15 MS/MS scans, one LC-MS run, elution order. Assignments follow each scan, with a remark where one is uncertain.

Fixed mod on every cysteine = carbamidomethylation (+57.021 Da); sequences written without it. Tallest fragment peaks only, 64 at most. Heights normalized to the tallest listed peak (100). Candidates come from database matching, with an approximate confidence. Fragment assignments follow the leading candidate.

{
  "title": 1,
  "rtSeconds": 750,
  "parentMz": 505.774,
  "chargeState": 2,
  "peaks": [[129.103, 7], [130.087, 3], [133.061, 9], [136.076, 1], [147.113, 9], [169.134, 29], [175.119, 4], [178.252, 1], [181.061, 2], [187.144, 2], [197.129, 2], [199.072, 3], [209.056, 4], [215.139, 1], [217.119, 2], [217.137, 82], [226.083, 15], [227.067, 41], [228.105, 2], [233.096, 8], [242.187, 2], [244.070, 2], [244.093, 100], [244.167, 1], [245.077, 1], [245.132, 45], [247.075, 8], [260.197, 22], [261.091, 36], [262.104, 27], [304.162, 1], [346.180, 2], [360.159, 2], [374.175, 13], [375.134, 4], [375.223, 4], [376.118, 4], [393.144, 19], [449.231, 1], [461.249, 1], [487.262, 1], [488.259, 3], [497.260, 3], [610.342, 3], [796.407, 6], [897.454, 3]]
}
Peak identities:
y1	175.119
a2	187.144
b2-H2O	197.129
b2	215.139
a3	244.167
y8 2+	449.231
y4	497.260
y5	610.342
y7	796.407
y8	897.454
Potential peptides:
#1 LTGEINAHR (probable, 90%)
Modified residues: none
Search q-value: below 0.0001
Order not fixed by the main ion series: G3-E4, N6-H8

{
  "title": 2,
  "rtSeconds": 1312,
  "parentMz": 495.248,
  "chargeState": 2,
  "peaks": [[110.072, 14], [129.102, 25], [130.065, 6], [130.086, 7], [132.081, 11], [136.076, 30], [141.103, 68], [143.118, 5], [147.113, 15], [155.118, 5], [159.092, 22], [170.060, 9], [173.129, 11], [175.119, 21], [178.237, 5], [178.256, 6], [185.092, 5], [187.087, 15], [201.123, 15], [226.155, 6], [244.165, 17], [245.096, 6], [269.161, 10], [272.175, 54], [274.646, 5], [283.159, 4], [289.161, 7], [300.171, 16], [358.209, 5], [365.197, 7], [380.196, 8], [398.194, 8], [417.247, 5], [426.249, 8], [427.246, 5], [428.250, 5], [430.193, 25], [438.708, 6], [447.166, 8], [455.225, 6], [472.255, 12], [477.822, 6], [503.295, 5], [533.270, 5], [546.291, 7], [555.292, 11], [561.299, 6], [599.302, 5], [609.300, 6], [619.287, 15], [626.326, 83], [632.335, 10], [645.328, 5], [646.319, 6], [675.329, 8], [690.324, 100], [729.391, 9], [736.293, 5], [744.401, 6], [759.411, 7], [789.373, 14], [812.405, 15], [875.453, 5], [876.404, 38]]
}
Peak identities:
y1-H2O	129.102
y1-NH3	130.086
y1	147.113
Imm-W	159.092
y2-H2O	226.155
y2	244.165
a2	272.175
b2	300.171
y3	358.209
y7-NH3 2+	430.193
y7 2+	438.708
int(AM(+15.99)NN)	447.166
y4-NH3	455.225
y4	472.255
y5-CH4SO	555.292
y5	619.287
y6-CH4SO	626.326
y6	690.324
y7-CH4SO	812.405
y7	876.404
Potential peptides:
#1 LWAM(+15.99)NNPK (confident, 99%)
Modified residues: oxidation on M4
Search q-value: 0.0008
Order not fixed by the main ion series: none

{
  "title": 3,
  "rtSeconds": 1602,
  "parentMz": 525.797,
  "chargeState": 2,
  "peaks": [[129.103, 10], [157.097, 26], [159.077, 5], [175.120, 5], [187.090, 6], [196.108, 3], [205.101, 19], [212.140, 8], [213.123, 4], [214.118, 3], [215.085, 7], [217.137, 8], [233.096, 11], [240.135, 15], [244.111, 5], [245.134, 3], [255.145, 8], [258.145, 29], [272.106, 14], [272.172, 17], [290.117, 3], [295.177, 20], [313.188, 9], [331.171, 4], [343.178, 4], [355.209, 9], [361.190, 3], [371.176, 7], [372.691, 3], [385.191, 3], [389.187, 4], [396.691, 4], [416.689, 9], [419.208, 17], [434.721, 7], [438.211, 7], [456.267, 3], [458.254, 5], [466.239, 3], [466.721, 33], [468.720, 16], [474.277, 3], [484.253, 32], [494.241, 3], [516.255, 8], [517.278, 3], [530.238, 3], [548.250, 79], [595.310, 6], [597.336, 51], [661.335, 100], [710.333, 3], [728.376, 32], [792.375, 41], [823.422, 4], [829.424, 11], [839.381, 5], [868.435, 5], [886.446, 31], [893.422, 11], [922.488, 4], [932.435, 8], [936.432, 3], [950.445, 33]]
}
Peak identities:
y1-H2O	129.103
precursor-NH3 2+	517.278
y7	823.422
y8	922.488
Potential peptides:
#1 KVDYAVLDK (likely, 70%)
Further peaks fit a co-eluting peptide: VGTMIEM(+15.99)PR [z=2] - b2 157.097, y1 175.120, b3 258.145, y2 272.172, b4 389.187, y3 419.208, y4 548.250, y5 661.335, y6 792.375, y7 893.422, y8 950.445

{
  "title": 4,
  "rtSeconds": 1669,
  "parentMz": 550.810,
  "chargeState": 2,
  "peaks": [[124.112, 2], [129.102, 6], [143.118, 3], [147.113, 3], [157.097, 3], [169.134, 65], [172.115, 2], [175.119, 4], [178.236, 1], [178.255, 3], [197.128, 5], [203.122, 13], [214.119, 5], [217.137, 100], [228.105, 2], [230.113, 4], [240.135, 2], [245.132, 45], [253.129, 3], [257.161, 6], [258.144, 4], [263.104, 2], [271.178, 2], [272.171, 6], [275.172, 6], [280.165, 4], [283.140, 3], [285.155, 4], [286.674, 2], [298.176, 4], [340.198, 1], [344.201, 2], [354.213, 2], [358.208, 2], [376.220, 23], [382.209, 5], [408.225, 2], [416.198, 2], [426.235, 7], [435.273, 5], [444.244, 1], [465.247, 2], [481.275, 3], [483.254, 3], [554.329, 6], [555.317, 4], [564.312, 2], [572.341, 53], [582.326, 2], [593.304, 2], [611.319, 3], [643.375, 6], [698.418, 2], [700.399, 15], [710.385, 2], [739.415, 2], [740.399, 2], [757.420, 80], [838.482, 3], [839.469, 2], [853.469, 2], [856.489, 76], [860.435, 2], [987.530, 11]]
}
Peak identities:
y1-H2O	129.102
y1	147.113
int(VG)	157.097
int(PV-CO)	169.134
int(PV)	197.128
int(VGG)	214.119
a2	217.137
int(TQ)	230.113
b2	245.132
y2-H2O	257.161
y2-NH3	258.144
y2	275.172
int(PVT-H2O)	280.165
int(GGAP)	283.140
int(VGGA)	285.155
y5 2+	286.674
int(PVT)	298.176
b3	344.201
y3-H2O	358.208
y3	376.220
int(PVTQ)	426.235
y5-H2O	554.329
y5-NH3	555.317
y5	572.341
y6	643.375
y7	700.399
y8-H2O	739.415
y8-NH3	740.399
y8	757.420
y9-H2O	838.482
y9-NH3	839.469
y9	856.489
y10	987.530
Potential peptides:
#1 IMVGGAPVTQK (confident, 99%)
Modified residues: none
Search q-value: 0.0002
Order not fixed by the main ion series: P7-V8

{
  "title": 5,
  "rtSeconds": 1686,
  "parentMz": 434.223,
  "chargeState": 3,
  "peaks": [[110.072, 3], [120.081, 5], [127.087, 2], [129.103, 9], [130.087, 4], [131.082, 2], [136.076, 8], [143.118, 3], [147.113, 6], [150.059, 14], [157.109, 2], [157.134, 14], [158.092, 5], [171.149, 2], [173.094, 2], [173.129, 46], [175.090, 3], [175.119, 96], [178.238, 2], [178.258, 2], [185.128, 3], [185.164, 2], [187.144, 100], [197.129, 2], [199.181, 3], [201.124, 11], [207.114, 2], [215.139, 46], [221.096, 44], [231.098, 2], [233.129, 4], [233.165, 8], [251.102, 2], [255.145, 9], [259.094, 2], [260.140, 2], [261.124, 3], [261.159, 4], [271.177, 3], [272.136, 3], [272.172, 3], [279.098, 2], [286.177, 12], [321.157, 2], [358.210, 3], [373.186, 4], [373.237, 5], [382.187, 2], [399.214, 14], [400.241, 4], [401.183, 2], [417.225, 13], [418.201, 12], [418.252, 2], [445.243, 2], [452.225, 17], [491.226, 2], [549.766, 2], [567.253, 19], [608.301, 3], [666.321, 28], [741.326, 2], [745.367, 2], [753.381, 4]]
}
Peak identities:
Imm-H	110.072
y1-H2O	129.103
y1-NH3	130.087
y2 2+	131.082
Imm-Y	136.076
y1	147.113
a2	157.134
b2	185.128
y2	261.159
a3	286.177
y3	358.210
y6 2+	373.186
y4	445.243
y9-H2O 2+	549.766
y5	608.301
y6	745.367
Potential peptides:
#1 AIEELHYSPNK (probable, 90%)
Modified residues: none
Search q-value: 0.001
Order not fixed by the main ion series: A1-I2, E3-L5

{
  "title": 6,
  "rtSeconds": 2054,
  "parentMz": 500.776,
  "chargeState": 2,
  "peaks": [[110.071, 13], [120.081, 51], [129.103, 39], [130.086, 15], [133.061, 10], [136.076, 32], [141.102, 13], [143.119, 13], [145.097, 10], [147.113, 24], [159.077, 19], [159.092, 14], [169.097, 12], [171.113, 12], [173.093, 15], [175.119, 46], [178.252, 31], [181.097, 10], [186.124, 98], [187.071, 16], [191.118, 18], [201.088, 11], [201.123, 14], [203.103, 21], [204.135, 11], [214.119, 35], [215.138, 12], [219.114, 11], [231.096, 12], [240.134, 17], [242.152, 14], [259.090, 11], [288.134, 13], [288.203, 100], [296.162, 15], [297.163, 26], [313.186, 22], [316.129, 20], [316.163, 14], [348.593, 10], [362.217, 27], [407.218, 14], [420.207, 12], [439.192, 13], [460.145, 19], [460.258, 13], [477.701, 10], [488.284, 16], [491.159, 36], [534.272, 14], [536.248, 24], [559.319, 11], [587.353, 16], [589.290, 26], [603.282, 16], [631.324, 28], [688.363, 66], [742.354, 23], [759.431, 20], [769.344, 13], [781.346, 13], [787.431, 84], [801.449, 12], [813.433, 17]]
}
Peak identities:
y1	175.119
a2	186.124
b2	214.119
y2	288.203
b3-NH3	296.162
b3	313.186
y5	589.290
y6	688.363
y7	787.431
Potential peptides:
#1 NVVVEGDLR (confident, 99%)
Modified residues: none
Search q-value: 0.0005
Order not fixed by the main ion series: N1-V2, E5-D7

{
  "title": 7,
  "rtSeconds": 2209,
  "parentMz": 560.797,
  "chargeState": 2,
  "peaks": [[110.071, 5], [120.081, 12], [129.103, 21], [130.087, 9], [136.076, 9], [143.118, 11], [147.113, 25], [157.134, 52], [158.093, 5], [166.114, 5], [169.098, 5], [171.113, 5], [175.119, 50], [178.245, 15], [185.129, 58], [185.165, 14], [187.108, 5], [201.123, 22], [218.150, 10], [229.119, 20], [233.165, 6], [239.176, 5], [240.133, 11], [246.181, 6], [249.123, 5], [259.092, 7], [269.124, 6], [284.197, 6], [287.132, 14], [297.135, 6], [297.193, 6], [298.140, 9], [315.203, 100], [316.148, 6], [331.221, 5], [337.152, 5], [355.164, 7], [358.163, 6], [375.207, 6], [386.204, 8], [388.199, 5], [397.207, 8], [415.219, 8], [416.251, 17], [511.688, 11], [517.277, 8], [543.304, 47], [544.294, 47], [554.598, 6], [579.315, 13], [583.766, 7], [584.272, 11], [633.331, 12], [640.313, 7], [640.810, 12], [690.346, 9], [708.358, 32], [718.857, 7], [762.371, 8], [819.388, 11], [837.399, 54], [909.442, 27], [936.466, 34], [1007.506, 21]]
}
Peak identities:
y1-H2O	129.103
y1-NH3	130.087
Imm-Y	136.076
int(AV-CO)	143.118
y1	147.113
a2	157.134
int(PA)	169.098
int(AV)	171.113
b2	185.129
y2-NH3	201.123
y2	218.150
int(VE)	229.119
int(EE)	259.092
b3	284.197
y3-H2O	297.193
y3	315.203
int(VEE)	358.163
y4	416.251
y5	579.315
y6-H2O	690.346
y6	708.358
y7-H2O	819.388
y7	837.399
y8	936.466
y9	1007.506
Potential peptides:
#1 LAVEEYTPAK (confident, 99%)
Modified residues: none
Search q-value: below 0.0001
Order not fixed by the main ion series: none

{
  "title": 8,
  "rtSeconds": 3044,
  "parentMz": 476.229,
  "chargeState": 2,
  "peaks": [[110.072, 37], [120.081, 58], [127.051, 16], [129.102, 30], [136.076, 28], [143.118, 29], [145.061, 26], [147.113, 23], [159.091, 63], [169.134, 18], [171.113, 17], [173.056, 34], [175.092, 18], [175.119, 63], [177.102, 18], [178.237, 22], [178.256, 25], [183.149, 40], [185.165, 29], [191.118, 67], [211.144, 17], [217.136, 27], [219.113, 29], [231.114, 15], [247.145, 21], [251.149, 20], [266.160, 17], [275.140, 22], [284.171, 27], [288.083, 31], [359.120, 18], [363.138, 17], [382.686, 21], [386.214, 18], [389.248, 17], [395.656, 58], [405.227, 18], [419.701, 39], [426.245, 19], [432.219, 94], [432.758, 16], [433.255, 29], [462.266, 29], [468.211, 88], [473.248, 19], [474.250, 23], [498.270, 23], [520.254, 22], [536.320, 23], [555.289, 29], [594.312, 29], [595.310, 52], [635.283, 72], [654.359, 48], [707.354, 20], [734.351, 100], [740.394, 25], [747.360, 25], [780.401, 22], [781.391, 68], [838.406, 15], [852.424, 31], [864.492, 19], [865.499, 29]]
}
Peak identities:
Imm-F	120.081
a2	145.061
b2	173.056
y1	175.119
b3	288.083
y3	389.248
y4	536.320
Potential peptides:
#1 DGDQFTLR (probable, 90%)
Modified residues: none
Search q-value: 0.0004
Order not fixed by the main ion series: D1-G2, T6-L7
Further peaks fit a co-eluting peptide: AFVDDMVR [z=2] - b2 219.113, y3 405.227, y4 520.254, y5 635.283, y6 734.351

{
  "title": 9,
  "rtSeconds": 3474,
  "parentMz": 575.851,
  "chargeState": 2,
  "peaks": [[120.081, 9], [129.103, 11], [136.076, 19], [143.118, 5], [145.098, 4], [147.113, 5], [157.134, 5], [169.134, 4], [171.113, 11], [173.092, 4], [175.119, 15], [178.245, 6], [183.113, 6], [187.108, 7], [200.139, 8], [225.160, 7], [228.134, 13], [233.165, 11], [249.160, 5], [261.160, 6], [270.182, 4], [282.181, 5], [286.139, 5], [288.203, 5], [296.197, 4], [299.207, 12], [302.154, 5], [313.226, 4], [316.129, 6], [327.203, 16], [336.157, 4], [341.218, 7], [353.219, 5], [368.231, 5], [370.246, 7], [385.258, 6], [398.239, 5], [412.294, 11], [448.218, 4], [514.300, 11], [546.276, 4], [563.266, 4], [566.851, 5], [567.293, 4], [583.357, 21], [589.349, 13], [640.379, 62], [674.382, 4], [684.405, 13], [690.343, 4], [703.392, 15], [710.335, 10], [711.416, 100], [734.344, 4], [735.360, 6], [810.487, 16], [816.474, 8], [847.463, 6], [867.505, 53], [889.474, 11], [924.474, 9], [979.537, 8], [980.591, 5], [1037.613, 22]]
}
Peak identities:
a2	143.118
b2	171.113
y1	175.119
int(GLG)	228.134
int(LGV)	270.182
y2	288.203
a4	313.226
int(GLGV)	327.203
b4	341.218
y3-NH3	368.231
y3	385.258
precursor-H2O 2+	566.851
y5	583.357
y6	640.379
y7	711.416
y8	810.487
y9	867.505
y10	980.591
y11	1037.613
Potential peptides:
#1 IGLGVAGPTPLR (confident, 99%)
Modified residues: none
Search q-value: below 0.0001
Order not fixed by the main ion series: P8-T9

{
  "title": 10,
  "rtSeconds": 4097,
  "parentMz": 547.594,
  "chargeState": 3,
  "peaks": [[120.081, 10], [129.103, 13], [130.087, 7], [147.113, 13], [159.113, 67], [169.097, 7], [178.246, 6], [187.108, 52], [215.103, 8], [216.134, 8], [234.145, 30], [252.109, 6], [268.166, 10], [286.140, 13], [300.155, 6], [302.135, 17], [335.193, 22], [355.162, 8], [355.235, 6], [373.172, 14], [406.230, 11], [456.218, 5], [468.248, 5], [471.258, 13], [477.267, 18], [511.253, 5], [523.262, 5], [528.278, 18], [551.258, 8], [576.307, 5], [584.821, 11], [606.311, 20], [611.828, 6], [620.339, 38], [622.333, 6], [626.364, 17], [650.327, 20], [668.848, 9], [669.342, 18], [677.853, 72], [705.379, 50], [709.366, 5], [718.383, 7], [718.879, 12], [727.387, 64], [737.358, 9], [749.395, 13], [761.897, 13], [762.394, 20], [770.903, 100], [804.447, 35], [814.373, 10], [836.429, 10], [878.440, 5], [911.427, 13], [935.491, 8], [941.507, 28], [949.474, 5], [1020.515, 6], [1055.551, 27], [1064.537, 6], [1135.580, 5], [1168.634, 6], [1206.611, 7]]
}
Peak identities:
Imm-F	120.081
b3-NH3	355.162
y7 2+	456.218
y6	814.373
y7	911.427
Potential peptides:
#1 QKDPNFPSFEEFR (possible, 60%)

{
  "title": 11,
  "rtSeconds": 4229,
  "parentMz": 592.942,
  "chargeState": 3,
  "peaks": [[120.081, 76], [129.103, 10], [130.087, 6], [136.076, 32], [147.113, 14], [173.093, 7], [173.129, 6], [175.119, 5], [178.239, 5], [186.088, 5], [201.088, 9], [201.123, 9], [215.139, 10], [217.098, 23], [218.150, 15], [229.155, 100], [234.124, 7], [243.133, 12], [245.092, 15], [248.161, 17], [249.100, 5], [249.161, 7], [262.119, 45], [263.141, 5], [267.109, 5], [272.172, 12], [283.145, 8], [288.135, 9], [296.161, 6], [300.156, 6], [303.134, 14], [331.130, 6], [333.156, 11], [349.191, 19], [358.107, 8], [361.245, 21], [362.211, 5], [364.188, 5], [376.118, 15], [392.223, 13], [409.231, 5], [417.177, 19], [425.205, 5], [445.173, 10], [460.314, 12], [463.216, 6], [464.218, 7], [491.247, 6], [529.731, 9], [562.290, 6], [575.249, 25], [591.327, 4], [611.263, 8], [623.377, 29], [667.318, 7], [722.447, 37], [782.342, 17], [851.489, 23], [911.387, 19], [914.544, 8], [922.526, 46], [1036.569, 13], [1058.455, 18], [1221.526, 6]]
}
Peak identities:
Imm-F	120.081
Imm-Y	136.076
a2	173.093
y1	175.119
b2	201.088
y2	272.172
b3-H2O	296.161
y3	409.231
b4-H2O	425.205
y8 2+	529.731
y9 2+	611.263
y5	667.318
y6	782.342
y7	911.387
y8	1058.455
y9	1221.526
Potential peptides:
#1 EALELYFEDEEHPR (confident, 99%)
Modified residues: none
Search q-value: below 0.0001
Order not fixed by the main ion series: E1-A2, L3-L5
Further peaks fit a co-eluting peptide: FNAEVYVLTK [z=2] - y1 147.113, y2 248.161, b2 262.119, b3 333.156, y3 361.245, y4 460.314, y5 623.377, y6 722.447, y7 851.489, y8 922.526, y9 1036.569

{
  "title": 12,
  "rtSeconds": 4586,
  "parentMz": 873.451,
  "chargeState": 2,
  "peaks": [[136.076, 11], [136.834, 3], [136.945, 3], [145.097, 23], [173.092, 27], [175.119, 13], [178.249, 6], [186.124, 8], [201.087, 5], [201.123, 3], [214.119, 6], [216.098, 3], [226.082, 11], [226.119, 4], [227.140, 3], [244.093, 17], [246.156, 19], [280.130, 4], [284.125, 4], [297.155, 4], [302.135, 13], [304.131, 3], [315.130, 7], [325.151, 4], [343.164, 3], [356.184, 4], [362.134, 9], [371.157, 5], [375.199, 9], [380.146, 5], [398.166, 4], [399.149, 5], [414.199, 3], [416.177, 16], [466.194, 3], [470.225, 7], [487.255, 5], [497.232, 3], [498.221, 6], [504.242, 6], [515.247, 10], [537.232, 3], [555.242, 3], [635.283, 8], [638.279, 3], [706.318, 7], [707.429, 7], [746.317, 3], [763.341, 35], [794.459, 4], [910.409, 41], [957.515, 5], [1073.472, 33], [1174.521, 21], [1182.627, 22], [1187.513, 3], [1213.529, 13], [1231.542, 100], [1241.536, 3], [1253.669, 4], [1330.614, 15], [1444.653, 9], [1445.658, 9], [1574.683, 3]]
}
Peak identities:
Imm-Y	136.076
y1	175.119
b3-H2O	362.134
b3	380.146
y7	794.459
y8	957.515
y10	1182.627
y11	1253.669
Potential peptides:
#1 DTYLAPQYSPPQLPR (probable, 90%)
Modified residues: none
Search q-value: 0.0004
Order not fixed by the main ion series: D1-Y3, P6-Q7, S9-P14
Further peaks fit a co-eluting peptide: TAENVGTYFGAMEEAR [z=2] - b2 173.092, y2 246.156, b3 302.135, y3 375.199, b4 416.177, y4 504.242, b5 515.247, y5 635.283, y6 706.318, y7 763.341, y8 910.409, y9 1073.472, y10 1174.521, y11 1231.542, y12 1330.614, y13 1444.653

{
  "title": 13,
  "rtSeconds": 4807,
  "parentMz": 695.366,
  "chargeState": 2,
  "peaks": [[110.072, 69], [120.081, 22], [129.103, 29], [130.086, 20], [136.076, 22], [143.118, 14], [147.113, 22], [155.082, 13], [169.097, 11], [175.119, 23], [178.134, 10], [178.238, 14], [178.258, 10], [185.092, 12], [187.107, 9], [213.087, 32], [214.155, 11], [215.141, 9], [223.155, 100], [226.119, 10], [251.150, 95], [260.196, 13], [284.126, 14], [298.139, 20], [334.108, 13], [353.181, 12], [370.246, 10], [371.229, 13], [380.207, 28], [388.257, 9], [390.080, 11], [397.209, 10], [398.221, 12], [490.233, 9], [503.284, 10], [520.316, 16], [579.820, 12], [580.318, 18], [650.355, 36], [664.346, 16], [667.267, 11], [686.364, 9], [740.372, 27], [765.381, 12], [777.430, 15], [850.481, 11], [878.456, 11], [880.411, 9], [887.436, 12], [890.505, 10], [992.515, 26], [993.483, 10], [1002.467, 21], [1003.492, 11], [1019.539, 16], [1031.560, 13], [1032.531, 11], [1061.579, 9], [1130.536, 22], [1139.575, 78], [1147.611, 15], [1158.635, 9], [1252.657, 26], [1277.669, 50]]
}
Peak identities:
Imm-H	110.072
Imm-F	120.081
y1-H2O	129.103
y1-NH3	130.086
y1	147.113
a2	223.155
b2	251.150
y2	260.196
y3-H2O	370.246
y3-NH3	371.229
b3-H2O	380.207
y3	388.257
b3	398.221
int(FNLD)	490.233
y4	503.284
y5	650.355
precursor-H2O 2+	686.364
b6	740.372
y6	765.381
y7	878.456
b7	887.436
y8	992.515
b8	1002.467
b9	1130.536
y9	1139.575
y10	1252.657
Potential peptides:
#1 HLFNLDFDQIK (confident, 99%)
Modified residues: none
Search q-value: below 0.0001
Order not fixed by the main ion series: none

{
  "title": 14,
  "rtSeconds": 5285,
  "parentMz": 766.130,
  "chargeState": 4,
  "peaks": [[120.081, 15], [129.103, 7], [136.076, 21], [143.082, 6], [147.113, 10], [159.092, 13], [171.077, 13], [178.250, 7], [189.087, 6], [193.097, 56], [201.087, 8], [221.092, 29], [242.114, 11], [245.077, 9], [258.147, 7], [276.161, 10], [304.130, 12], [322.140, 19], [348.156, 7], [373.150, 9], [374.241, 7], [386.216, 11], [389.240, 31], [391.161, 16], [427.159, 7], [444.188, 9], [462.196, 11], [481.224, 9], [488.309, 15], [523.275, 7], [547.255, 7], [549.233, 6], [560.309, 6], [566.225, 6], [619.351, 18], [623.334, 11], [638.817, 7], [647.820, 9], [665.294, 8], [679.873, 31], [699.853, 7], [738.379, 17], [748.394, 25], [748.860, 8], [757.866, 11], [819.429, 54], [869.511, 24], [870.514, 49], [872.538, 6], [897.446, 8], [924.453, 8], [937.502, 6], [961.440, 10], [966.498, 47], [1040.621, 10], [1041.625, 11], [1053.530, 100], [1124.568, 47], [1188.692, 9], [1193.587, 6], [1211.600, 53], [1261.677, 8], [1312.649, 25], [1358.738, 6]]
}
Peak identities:
Imm-F	120.081
Imm-W	159.092
y3	386.216
y4	523.275
y12 2+	679.873
b7	738.379
b8	924.453
y8	937.502
y11	1261.677
y12	1358.738
Potential peptides:
#1 HDLTTVAWFSQESSNPPQVMVALHPNR (probable, 90%)
Modified residues: none
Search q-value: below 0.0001
Order not fixed by the main ion series: H1-A7, F9-N15, P17-V19, M20-L23, P25-R27
Further peaks fit a co-eluting peptide: GYTSASFAEMVLEK [z=2] - y1 147.113, b2 221.092, b3 322.140, y3 389.240, y4 488.309, y5 619.351, y6 748.394, y7 819.429, y8 966.498, y9 1053.530, y10 1124.568, y11 1211.600, y12 1312.649

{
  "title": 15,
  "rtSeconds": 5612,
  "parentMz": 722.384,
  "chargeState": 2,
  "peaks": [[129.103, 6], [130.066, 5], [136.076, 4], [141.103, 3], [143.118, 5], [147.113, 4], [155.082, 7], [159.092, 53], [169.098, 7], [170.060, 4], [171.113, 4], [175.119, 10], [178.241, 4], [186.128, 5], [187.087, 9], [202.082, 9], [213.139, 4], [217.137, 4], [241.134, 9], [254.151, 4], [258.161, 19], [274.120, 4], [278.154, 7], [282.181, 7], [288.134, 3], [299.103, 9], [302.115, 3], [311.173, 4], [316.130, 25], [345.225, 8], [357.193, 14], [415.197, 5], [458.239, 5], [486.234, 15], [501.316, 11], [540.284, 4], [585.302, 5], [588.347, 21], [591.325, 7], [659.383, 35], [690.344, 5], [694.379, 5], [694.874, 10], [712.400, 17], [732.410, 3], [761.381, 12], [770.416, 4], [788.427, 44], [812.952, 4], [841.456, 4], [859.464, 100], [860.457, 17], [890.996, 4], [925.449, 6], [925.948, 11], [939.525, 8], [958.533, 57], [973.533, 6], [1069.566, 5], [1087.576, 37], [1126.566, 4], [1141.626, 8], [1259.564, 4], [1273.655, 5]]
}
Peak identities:
a2	143.118
Imm-W	159.092
b2	171.113
y1	175.119
int(WE-CO)	288.134
int(WE)	316.130
y3	345.225
b3	357.193
int(WEV)	415.197
a4	458.239
b4	486.234
y5	501.316
b5	585.302
y6	588.347
y7	659.383
y8-H2O	770.416
y8	788.427
y9-H2O	841.456
y9	859.464
b9-H2O	925.449
y10	958.533
y11-H2O	1069.566
y11	1087.576
y12	1273.655
Potential peptides:
#1 GLWEVAEASGVGLR (confident, 99%)
Modified residues: none
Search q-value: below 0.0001
Order not fixed by the main ion series: G1-L2, G10-V11, G12-L13
Further peaks fit a co-eluting peptide: DWPALVAVGEETR [z=2] - b2 302.115, y6 690.344, y7 761.381, y9 973.533, y11 1141.626

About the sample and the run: Organism(s): Moorella thermoacetica ATCC 39073. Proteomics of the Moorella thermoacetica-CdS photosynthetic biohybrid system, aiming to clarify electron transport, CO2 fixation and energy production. Sample details: strain: ATCC 39073. Cleavage enzyme: trypsin. Mass spectrometer: Orbitrap Fusion Lumos. Fragmentation method: HCD.